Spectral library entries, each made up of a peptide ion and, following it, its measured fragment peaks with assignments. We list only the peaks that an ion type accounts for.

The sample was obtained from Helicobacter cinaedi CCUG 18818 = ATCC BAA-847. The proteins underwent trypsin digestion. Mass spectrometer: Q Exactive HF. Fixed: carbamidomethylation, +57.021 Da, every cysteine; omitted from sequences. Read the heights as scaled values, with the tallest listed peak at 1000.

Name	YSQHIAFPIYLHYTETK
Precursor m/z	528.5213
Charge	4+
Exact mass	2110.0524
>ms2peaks
  mz: 110.072 | rel: 300 | ann: H immonium
  mz: 120.081 | rel: 422 | ann: F immonium
  mz: 129.103 | rel: 123 | ann: y1-H2O
  mz: 130.087 | rel: 58 | ann: y1-NH3
  mz: 136.076 | rel: 1000 | ann: Y immonium
  mz: 147.113 | rel: 82 | ann: y1
  mz: 183.149 | rel: 258 | ann: internal PI-CO
  mz: 211.144 | rel: 154 | ann: internal PI
  mz: 223.107 | rel: 67 | ann: a2
  mz: 223.155 | rel: 65 | ann: internal HI-CO
  mz: 230.151 | rel: 51 | ann: y2-H2O
  mz: 248.160 | rel: 219 | ann: y2
  mz: 251.151 | rel: 70 | ann: internal HI
  mz: 301.129 | rel: 57 | ann: internal HY
  mz: 335.145 | rel: 63 | ann: internal SQH-H2O
  mz: 353.156 | rel: 130 | ann: internal SQH
  mz: 374.205 | rel: 85 | ann: internal PIY
  mz: 389.688 | rel: 102 | ann: y6 2+
  mz: 414.215 | rel: 97 | ann: internal YLH
  mz: 466.243 | rel: 46 | ann: internal SQHI
  mz: 478.249 | rel: 130 | ann: y4
  mz: 516.217 | rel: 112 | ann: b4
  mz: 584.304 | rel: 49 | ann: y9 2+
  mz: 629.306 | rel: 65 | ann: b5
  mz: 632.831 | rel: 153 | ann: y10 2+
  mz: 641.314 | rel: 150 | ann: y5
  mz: 700.341 | rel: 130 | ann: b6
  mz: 778.374 | rel: 229 | ann: y6
  mz: 847.404 | rel: 58 | ann: b7
  mz: 891.456 | rel: 139 | ann: y7
  mz: 1036.512 | rel: 38 | ann: y8-H2O
  mz: 1054.514 | rel: 208 | ann: y8
  mz: 1167.605 | rel: 44 | ann: y9
  mz: 1264.651 | rel: 44 | ann: y10
END
Estimated confidence: secure

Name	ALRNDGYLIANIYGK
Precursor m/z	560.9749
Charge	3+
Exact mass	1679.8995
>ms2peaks
  mz: 129.103 | rel: 106 | ann: y1-H2O
  mz: 130.087 | rel: 41 | ann: y1-NH3
  mz: 136.076 | rel: 521 | ann: Y immonium
  mz: 147.113 | rel: 88 | ann: y1
  mz: 157.134 | rel: 69 | ann: a2
  mz: 185.128 | rel: 47 | ann: b2
  mz: 186.088 | rel: 234 | ann: internal AN
  mz: 186.123 | rel: 34 | ann: y2-H2O
  mz: 199.180 | rel: 128 | ann: internal LI-CO
  mz: 200.139 | rel: 392 | ann: internal NI-CO
  mz: 204.135 | rel: 254 | ann: y2
  mz: 227.175 | rel: 38 | ann: internal LI
  mz: 228.134 | rel: 155 | ann: internal NI
  mz: 249.160 | rel: 41 | ann: internal YL-CO
  mz: 277.154 | rel: 29 | ann: internal YL
  mz: 299.171 | rel: 377 | ann: internal IAN
  mz: 341.230 | rel: 54 | ann: b3
  mz: 367.197 | rel: 538 | ann: y3
  mz: 391.197 | rel: 32 | ann: internal NIY
  mz: 412.257 | rel: 83 | ann: internal LIAN
  mz: 438.243 | rel: 30 | ann: b4-NH3
  mz: 462.235 | rel: 41 | ann: internal ANIY
  mz: 480.280 | rel: 95 | ann: y4
  mz: 570.298 | rel: 225 | ann: b5
  mz: 577.295 | rel: 35 | ann: y5-NH3
  mz: 594.327 | rel: 183 | ann: y5
  mz: 627.321 | rel: 485 | ann: b6
  mz: 648.340 | rel: 35 | ann: y6-NH3
  mz: 665.362 | rel: 681 | ann: y6
  mz: 762.389 | rel: 551 | ann: a7
  mz: 778.448 | rel: 331 | ann: y7
  mz: 790.384 | rel: 1000 | ann: b7
  mz: 875.474 | rel: 412 | ann: a8
  mz: 891.532 | rel: 95 | ann: y8
  mz: 903.468 | rel: 621 | ann: b8
END
Estimated confidence: secure

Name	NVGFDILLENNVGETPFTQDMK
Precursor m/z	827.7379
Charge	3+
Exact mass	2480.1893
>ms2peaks
  mz: 120.081 | rel: 170 | ann: F immonium
  mz: 129.103 | rel: 125 | ann: y1-H2O
  mz: 147.113 | rel: 110 | ann: y1
  mz: 186.124 | rel: 920 | ann: a2
  mz: 187.071 | rel: 103 | ann: internal GE
  mz: 199.181 | rel: 73 | ann: internal IL-CO
  mz: 201.124 | rel: 127 | ann: internal DI-CO
  mz: 214.119 | rel: 443 | ann: b2
  mz: 217.134 | rel: 87 | ann: internal PF-CO
  mz: 227.176 | rel: 87 | ann: internal IL
  mz: 229.092 | rel: 99 | ann: internal NN
  mz: 229.119 | rel: 123 | ann: internal DI
  mz: 244.093 | rel: 135 | ann: internal EN
  mz: 245.129 | rel: 89 | ann: internal PF
  mz: 271.139 | rel: 120 | ann: b3
  mz: 278.153 | rel: 226 | ann: y2
  mz: 320.124 | rel: 157 | ann: internal GFD
  mz: 328.164 | rel: 127 | ann: internal TPF-H2O
  mz: 345.142 | rel: 110 | ann: internal TQD
  mz: 346.177 | rel: 81 | ann: internal TPF
  mz: 393.178 | rel: 117 | ann: y3
  mz: 433.206 | rel: 117 | ann: internal GFDI
  mz: 521.239 | rel: 147 | ann: y4
  mz: 533.235 | rel: 72 | ann: b5
  mz: 589.261 | rel: 284 | ann: internal PFTQD
  mz: 622.284 | rel: 311 | ann: y5
  mz: 629.292 | rel: 160 | ann: b6-NH3
  mz: 646.318 | rel: 120 | ann: b6
  mz: 742.378 | rel: 155 | ann: b7-NH3
  mz: 769.352 | rel: 214 | ann: y6
  mz: 848.390 | rel: 77 | ann: y7-H2O
  mz: 855.464 | rel: 111 | ann: b8-NH3
  mz: 866.407 | rel: 1000 | ann: y7
  mz: 967.460 | rel: 302 | ann: y8
  mz: 1096.485 | rel: 74 | ann: y9
  mz: 1115.568 | rel: 81 | ann: b10
  mz: 1135.515 | rel: 121 | ann: y10-H2O
  mz: 1153.516 | rel: 746 | ann: y10
  mz: 1229.613 | rel: 69 | ann: b11
  mz: 1252.585 | rel: 103 | ann: y11
END
Estimated confidence: secure